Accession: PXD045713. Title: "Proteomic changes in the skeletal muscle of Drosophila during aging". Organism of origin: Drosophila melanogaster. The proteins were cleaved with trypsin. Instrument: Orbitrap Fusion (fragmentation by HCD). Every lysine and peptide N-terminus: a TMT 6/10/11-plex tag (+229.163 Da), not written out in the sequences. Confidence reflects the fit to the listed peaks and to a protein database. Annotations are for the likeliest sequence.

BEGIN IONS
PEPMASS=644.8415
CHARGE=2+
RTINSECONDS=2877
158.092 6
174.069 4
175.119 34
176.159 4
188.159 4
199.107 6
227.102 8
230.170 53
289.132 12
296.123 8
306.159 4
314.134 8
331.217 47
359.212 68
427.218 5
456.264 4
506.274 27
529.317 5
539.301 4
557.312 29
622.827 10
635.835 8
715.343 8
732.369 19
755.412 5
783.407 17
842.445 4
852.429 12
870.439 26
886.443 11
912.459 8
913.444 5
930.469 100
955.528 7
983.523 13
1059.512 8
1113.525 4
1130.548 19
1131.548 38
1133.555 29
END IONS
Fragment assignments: 175.119 y1 +R | 306.159 y2 +M | 506.274 y4 +SL | 732.369 y6 +PE | 930.469 y8 +PT | 359.212 b1 +E | 456.264 b2 +P | 557.312 b3 +T | 783.407 b5 +PE | 870.439 b6 +S | 983.523 b7 +L | 158.092 y1-17 | 289.132 y2-17 | 715.343 y6-17 | 912.459 y8-18 | 913.444 y8-17 | 539.301 b3-18 | 852.429 b6-18 | 331.217 a1 | 529.317 a3 | 755.412 a5 | 842.445 a6 | 955.528 a7 | 635.835 prec-18^2 | 199.107 int(PT) | 227.102 int(PE) | 296.123 int(PES-18) | 314.134 int(PES) | 427.218 int(PESL) | 230.170 intact tag
Assignment: EPTPESLMR
ID confidence: 0.99
Modifications: only the fixed ones
Molecular formula: C52[13C]4H94N13[15N]O18S
Monoisotopic mass: 1287.6696 Da
Precursor error: -0.9 ppm
Share of listed intensity explained: 81%
Bonds covered: 7 of 8
Neutral mass: 1287.668 Da
Stretches of unproven order: P4-E5